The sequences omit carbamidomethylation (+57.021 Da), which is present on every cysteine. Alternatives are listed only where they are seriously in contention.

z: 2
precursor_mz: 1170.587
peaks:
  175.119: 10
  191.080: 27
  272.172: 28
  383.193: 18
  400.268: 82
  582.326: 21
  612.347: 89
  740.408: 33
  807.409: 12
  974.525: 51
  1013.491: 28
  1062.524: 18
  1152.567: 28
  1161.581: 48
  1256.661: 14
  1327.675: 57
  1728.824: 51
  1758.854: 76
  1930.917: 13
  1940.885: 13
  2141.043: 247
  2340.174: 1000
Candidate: AKPIGDGSTADAGPQPHQPDKPR
Confidence: 99%
Formula: C99H158N32O34
Bond coverage: 11 of 22
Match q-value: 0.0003
From protein: Lipoprotein (SRIMR7_21695, A0ABY3Z5D8)
Species: Streptomyces rimosus
Neutral mass: 2339.159 Da
Order not shown by the fragments: A1-K2, P3-I4, G5-D6, G7-D11, G13-Q15, P16-H17, P19-D20
Ions assigned:
y1: 175.119
y2: 272.172
int PIGD: 383.193
y3: 400.268
b6: 582.326
y5: 612.347
y6: 740.408
y8: 974.525
b11: 1013.491
y21-NH3^2: 1062.524
prec-H2O^2: 1161.581
y11: 1256.661
y12: 1327.675
b18: 1728.824
y17: 1758.854
y19: 1930.917
b20: 1940.885
y21: 2141.043
prec: 2340.174

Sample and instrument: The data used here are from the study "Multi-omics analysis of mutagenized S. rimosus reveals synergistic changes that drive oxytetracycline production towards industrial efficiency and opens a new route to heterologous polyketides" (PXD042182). The biological source of the sample is Streptomyces rimosus subsp. rimosus. Conditions of this sample: material: cells. The sample was digested using trypsin. MS/MS acquired on Q Exactive HF. The peak lists were processed by MaxQuant, which moves fragments of known charge to their 1+ m/z.